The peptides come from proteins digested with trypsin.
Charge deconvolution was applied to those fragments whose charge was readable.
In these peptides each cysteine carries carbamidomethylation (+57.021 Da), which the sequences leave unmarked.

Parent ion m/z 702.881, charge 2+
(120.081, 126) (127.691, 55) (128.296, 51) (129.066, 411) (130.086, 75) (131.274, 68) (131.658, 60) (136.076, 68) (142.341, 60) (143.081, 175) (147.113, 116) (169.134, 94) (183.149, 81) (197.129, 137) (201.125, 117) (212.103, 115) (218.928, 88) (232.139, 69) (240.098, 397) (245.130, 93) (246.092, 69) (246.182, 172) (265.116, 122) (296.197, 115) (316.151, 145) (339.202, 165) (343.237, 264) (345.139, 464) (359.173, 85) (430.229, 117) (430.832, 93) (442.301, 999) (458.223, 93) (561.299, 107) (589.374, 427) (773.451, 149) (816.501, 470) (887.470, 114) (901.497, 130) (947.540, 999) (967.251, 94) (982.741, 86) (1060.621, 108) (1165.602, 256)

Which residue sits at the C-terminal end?
K, lysine.

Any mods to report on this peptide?
None.

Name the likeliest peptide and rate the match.
AASDIMNIFPVVK
Chance of being right: 0.99

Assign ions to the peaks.
y1 (147.11), y2 (246.18), y4 (442.30), y5 (589.37), y7 (816.50), y8 (947.54), y9 (1060.62), b2 (143.08), b4 (345.14), b5 (458.22), y1-NH3 (130.09), b3-H2O (212.10), a5 (430.23), internal PV-CO (169.13), internal PV (197.13), internal IM (245.13), internal MN (246.09), internal PVV (296.20), internal SDI (316.15), internal IMN (359.17), imm F (120.08)

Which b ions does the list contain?
b2, b4 and b5.

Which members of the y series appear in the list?
y1, y2, y4, y5, y7, y8 and y9.

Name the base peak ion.
Identity of m/z 442.301: y4 - the last 4 residues (PVVK), charge 1+.

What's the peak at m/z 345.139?
m/z 345.139 is identified as b4, representing the first 4 residues (AASD), charge 1+.